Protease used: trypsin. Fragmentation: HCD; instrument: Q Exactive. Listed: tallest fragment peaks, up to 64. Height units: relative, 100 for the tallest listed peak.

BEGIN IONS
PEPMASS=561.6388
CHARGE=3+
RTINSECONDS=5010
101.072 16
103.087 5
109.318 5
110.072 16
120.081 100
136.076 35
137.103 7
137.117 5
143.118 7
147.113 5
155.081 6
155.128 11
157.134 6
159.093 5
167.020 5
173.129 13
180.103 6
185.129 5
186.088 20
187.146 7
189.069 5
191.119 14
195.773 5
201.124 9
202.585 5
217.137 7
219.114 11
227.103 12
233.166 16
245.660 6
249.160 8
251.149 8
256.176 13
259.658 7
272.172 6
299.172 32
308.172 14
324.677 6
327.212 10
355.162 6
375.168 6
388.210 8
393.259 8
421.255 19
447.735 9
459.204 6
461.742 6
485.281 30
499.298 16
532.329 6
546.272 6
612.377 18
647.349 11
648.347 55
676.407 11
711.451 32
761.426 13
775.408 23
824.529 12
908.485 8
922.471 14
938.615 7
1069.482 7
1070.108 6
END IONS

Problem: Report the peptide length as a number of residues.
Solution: Residue count: 15.

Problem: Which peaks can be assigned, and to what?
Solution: 101.07 Imm-Q, 110.07 Imm-H, 120.08 Imm-F, 136.08 Imm-Y, 137.12 y1-H2O, 155.13 y1, 227.10 internal PE, 251.15 b2, 256.18 y2, 259.66 b5++, 308.17 b3, 324.68 y6++, 327.21 y3, 355.16 internal PEQ, 388.21 b7++, 393.26 a4, 421.26 b4, 461.74 b8++, 485.28 y5, 647.35 b6, 648.35 y6, 761.43 y7, 775.41 b7, 908.49 y8, 922.47 b8

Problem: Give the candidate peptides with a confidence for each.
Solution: LHGLPEQFLYGTATK[Label:13C(6)15N(2)]
Confidence: 99%
Other candidates: -

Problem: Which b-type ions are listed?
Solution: b2, b3, b4, b5, b6, b7 and b8.

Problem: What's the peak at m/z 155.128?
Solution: The m/z 155.128 peak is y1, meaning the last residue (K), charge 1+.

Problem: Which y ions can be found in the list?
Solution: y1, y2, y3, y5, y6, y7 and y8.

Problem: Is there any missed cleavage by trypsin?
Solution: There are none.